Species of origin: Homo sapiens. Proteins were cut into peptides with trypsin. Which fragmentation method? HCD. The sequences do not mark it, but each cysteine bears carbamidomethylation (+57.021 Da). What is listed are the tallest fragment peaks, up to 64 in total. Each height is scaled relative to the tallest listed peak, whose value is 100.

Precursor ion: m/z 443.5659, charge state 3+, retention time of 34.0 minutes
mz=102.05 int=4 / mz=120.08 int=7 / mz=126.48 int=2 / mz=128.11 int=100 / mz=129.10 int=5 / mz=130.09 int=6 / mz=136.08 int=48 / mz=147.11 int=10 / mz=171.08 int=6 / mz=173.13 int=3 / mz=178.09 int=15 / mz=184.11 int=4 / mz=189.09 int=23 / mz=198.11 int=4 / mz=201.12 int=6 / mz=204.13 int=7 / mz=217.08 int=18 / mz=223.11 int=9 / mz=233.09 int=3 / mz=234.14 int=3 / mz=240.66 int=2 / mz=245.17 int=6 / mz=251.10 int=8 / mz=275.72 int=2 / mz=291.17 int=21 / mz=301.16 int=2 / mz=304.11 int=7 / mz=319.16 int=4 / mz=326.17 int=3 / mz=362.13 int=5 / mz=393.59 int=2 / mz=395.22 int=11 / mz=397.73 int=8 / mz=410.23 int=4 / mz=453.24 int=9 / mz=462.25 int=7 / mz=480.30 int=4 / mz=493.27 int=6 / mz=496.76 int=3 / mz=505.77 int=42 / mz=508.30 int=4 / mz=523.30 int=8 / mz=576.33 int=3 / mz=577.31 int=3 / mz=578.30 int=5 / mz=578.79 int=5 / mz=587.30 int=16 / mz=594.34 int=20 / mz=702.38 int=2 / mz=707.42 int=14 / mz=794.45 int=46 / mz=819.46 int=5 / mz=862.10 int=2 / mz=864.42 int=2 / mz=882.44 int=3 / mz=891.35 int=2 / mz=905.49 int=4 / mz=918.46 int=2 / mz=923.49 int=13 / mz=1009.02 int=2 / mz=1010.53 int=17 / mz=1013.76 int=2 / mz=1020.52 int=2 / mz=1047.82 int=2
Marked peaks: 147.11 -> y1 | 204.13 -> y2 | 594.34 -> y5 | 707.42 -> y6 | 794.45 -> y7 | 397.73 -> y7++ | 923.49 -> y8 | 462.25 -> y8++ | 1010.53 -> y9 | 505.77 -> y9++ | 587.30 -> y10++ | 319.16 -> b2 | 129.10 -> y1-H2O | 130.09 -> y1-NH3 | 577.31 -> y5-NH3 | 905.49 -> y8-H2O | 453.24 -> y8-H2O++ | 496.76 -> y9-H2O++ | 578.30 -> y10-H2O++ | 578.79 -> y10-NH3++ | 301.16 -> b2-H2O | 128.11 -> a1 | 291.17 -> a2 | 173.13 -> int. SL-CO | 189.09 -> int. SE-CO | 201.12 -> int. SL | 217.08 -> int. SE | 223.11 -> int. YS-CO | 233.09 -> int. YS-H2O | 251.10 -> int. YS | 304.11 -> int. SES | 102.05 -> imm(E) | 136.08 -> imm(Y)
Candidate: (ac)-LYSESLARYGK (prob. 99%)
Modifications: acetylation on the N-terminus
Formula: C60H93N15O19
Intensity explained: 80%
Neutral mass: 1327.676 Da